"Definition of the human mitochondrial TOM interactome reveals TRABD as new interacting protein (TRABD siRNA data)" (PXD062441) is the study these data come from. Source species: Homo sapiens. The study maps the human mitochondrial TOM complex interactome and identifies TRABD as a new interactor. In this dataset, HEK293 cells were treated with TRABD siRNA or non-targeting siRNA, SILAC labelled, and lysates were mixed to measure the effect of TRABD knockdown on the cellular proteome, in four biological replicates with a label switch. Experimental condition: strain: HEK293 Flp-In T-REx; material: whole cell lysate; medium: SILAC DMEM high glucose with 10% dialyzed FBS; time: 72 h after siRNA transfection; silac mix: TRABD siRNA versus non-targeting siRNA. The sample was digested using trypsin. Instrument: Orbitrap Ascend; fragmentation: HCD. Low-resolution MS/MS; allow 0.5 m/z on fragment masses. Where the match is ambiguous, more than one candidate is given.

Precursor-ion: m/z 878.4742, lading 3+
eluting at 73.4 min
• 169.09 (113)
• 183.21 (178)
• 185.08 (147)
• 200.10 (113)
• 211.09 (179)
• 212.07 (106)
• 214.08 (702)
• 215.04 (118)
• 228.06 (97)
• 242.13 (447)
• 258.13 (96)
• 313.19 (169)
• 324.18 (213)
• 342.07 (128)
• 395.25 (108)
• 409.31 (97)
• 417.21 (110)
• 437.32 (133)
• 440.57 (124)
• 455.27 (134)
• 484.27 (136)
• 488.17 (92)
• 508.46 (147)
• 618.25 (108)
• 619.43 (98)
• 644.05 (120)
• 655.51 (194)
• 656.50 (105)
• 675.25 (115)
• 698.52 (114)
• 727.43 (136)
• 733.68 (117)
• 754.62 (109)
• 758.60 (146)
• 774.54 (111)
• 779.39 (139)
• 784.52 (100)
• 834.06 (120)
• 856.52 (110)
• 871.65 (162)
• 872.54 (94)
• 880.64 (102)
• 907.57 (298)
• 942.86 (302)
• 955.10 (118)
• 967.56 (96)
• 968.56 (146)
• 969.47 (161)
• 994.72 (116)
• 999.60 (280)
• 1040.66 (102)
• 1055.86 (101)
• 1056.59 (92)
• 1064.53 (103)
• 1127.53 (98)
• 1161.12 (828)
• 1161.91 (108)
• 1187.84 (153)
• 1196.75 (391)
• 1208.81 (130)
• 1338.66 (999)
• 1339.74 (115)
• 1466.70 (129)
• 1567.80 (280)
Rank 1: [Carbamidomethyl]-ALAPLLLAFVTKPNSALESC[Carbamidomethyl]SFAR
Confidence: 45%
Precursor neutral mass: 2632.401 Da
Ions assigned:
214.08 a2
242.13 b2
313.19 b3
727.43 y6
774.54 y21 3+
784.52 y14 2+
834.06 y15 2+
856.52 y7
880.64 b17-H2O 2+
907.57 y16 2+
942.86 y17 2+
967.56 b9
969.47 y8
999.60 y18 2+
1040.66 y9
1127.53 y10
1161.12 y21 2+
1187.84 y22-H2O 2+
1196.75 y22 2+
1338.66 y12
1339.74 y12 13C
1466.70 y13
1567.80 y14